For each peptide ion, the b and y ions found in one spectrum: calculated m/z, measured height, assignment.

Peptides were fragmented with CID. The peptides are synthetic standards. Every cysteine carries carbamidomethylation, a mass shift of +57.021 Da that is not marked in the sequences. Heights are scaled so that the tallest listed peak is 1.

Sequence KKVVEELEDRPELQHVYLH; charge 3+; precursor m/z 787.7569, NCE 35
257.1972 : 0.02 (b2) | 269.1608 : 0.03 (y2) | 356.2656 : 0.02 (b3) | 432.2242 : 0.07 (y3) | 455.3340 : 0.02 (b4)
531.2925 : 0.04 (y4) | 568.2984 : 0.01 (y9++) | 584.3766 : 0.03 (b5) | 613.8406 : 0.05 (b10++) | 646.3489 : 0.17 (y10++)
668.3515 : 0.04 (y5) | 703.8624 : 0.16 (y11++) | 713.4192 : 0.04 (b6) | 726.8883 : 0.04 (b12++) | 768.3837 : 0.05 (y12++)
824.9257 : 0.12 (y13++) | 826.5033 : 0.04 (b7) | 847.4596 : 0.08 (b14++) | 889.4470 : 0.12 (y14++) | 909.4941 : 0.03 (y7)
915.9891 : 0.14 (b15++) | 953.9683 : 0.18 (y15++) | 955.5459 : 0.11 (b8) | 965.5233 : 0.28 (b16++) | 1003.5025 : 0.19 (y16++)
1038.5367 : 0.05 (y8) | 1047.0549 : 0.40 (b17++) | 1053.0367 : 0.67 (y17++) | 1070.5729 : 0.08 (b9) | 1103.5969 : 1.00 (b18++)
1117.0842 : 0.33 (y18++) | 1135.5895 : 0.04 (y9) | 1291.6906 : 0.02 (y10)

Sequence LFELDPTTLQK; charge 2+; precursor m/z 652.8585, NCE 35
261.1598 : 0.31 (b2) | 275.1714 : 0.04 (y2) | 344.2054 : 0.05 (y6++) | 388.2554 : 0.06 (y3) | 390.2024 : 0.36 (b3)
401.7189 : 0.03 (y7++) | 458.2609 : 0.01 (y8++) | 489.3031 : 0.08 (y4) | 503.2864 : 0.22 (b4) | 522.7822 : 0.09 (y9++)
590.3508 : 0.07 (y5) | 596.3164 : 0.14 (y10++) | 618.3134 : 0.57 (b5) | 687.4036 : 1.00 (y6) | 802.4305 : 0.72 (y7)
816.4138 : 0.04 (b7) | 915.5146 : 0.48 (y8) | 917.4615 : 0.05 (b8) | 1030.5455 : 0.05 (b9) | 1044.5571 : 0.59 (y9)
1158.6041 : 0.11 (b10) | 1191.6256 : 0.01 (y10)

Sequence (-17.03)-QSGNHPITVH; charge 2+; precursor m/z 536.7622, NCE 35
156.0768 : 0.26 (y1) | 199.0713 : 0.03 (b2) | 255.1452 : 0.11 (y2) | 256.0928 : 0.02 (b3) | 302.6273 : 0.04 (b6++)
352.1979 : 0.08 (y6++) | 356.1928 : 0.21 (y3) | 359.1694 : 0.01 (b7++) | 370.1357 : 0.04 (b4) | 409.6932 : 0.05 (b8++)
437.7301 : 0.06 (y8++) | 459.2274 : 0.02 (b9++) | 469.2769 : 0.05 (y4) | 481.2462 : 0.07 (y9++) | 507.1946 : 0.87 (b5)
566.3297 : 1.00 (y5) | 604.2474 : 0.03 (b6) | 703.3886 : 0.08 (y6) | 717.3315 : 0.28 (b7) | 818.3792 : 0.15 (b8)
874.4530 : 0.04 (y8) | 917.4476 : 0.76 (b9)

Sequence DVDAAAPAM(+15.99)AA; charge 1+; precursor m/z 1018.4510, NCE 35
308.1275 : 0.02 (y3) | 476.2173 : 1.00 (y5) | 543.2409 : 0.03 (b6) | 547.2545 : 0.25 (y6) | 618.2916 : 0.07 (y7)
640.2937 : 0.02 (b7) | 689.3287 : 0.03 (y8) | 711.3308 : 0.05 (b8) | 804.3557 : 0.05 (y9) | 858.3662 : 0.27 (b9)
903.4241 : 0.01 (y10) | 929.4033 : 0.46 (b10)

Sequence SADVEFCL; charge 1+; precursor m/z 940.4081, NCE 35
274.1034 : 0.02 (b3) | 292.1326 : 0.06 (y2) | 373.1718 : 0.03 (b4) | 439.2010 : 0.33 (y3) | 502.2144 : 0.17 (b5)
568.2436 : 0.13 (y4) | 649.2828 : 0.74 (b6) | 667.3120 : 0.07 (y5) | 782.3389 : 0.08 (y6) | 809.3134 : 1.00 (b7)

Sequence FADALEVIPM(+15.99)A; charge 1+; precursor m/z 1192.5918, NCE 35
447.2272 : 0.06 (y4) | 518.2609 : 0.03 (b5) | 546.2956 : 0.02 (y5) | 647.3035 : 0.04 (b6) | 675.3382 : 0.02 (y6)
746.3719 : 0.33 (b7) | 788.4222 : 0.05 (y7) | 859.4594 : 1.00 (y8) | 956.5088 : 0.01 (b9) | 1103.5442 : 0.03 (b10)

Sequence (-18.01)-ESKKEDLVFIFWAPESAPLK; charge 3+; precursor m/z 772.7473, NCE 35
357.2496 : 0.06 (y3) | 371.2107 : 0.07 (y7++) | 406.7111 : 0.02 (b7++) | 428.2867 : 0.04 (y4) | 456.2453 : 0.01 (b8++)
499.7689 : 0.02 (y9++) | 515.3188 : 0.06 (y5) | 529.7795 : 0.05 (b9++) | 573.3031 : 0.10 (y10++) | 584.3038 : 0.02 (b5)
586.3215 : 0.12 (b10++) | 629.8452 : 0.03 (y11++) | 644.3614 : 0.04 (y6) | 659.8557 : 0.16 (b11++) | 699.3308 : 0.03 (b6)
703.3793 : 0.07 (y12++) | 741.4141 : 1.00 (y7) | 752.9136 : 0.28 (y13++) | 788.4139 : 0.19 (b13++) | 812.4512 : 0.56 (y8)
901.4616 : 0.03 (b15++) | 911.4833 : 0.09 (b8) | 931.4904 : 0.02 (y16++) | 944.9776 : 0.04 (b16++) | 980.4962 : 0.10 (b17++)
998.5306 : 0.46 (y9) | 1058.5516 : 0.06 (b9) | 1059.5853 : 0.04 (y18++) | 1085.5646 : 0.03 (b19++) | 1145.5990 : 0.24 (y10)
1171.6357 : 0.09 (b10) | 1258.6830 : 0.02 (y11) | 1318.7042 : 0.04 (b11) | 1405.7515 : 0.01 (y12) | 1575.8206 : 0.01 (b13)

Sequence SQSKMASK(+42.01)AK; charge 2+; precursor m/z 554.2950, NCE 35
216.0979 : 0.37 (b2) | 218.1499 : 0.06 (y2) | 281.6363 : 0.01 (b5++) | 303.1299 : 0.13 (b3) | 317.1549 : 0.05 (b6++)
339.1862 : 0.02 (y6++) | 388.2554 : 0.11 (y3) | 403.2336 : 0.06 (y7++) | 431.2249 : 0.08 (b4) | 445.7237 : 0.08 (b8++)
446.7497 : 0.48 (y8++) | 475.2875 : 0.27 (y4) | 481.2422 : 0.06 (b9++) | 510.7790 : 0.11 (y9++) | 546.3246 : 0.55 (y5)
562.2654 : 0.12 (b5) | 633.3025 : 0.09 (b6) | 677.3651 : 1.00 (y6) | 720.3345 : 0.04 (b7) | 805.4600 : 0.34 (y7)
890.4400 : 0.14 (b8) | 892.4921 : 0.85 (y8) | 961.4772 : 0.27 (b9)